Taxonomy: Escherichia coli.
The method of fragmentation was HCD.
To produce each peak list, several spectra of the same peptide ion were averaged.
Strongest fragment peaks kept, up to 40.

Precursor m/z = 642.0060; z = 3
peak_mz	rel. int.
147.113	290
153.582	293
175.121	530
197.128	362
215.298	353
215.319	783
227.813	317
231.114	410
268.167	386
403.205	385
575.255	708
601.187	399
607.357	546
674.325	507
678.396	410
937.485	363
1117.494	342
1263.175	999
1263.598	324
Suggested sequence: GGRIFSFTALTVVGDGNGR
Reliability: fairly high
Close rivals: none
Calculated monoisotopic mass: 1922.9963 Da | Protein's organism: Escherichia coli | Order not shown by the fragments: G1-A9, L10-V12, G14-D15, G16-G18
Fragment assignments:
y1+	175.121
y4+	403.205
y6+	575.255
y7+	674.325
b9+	937.485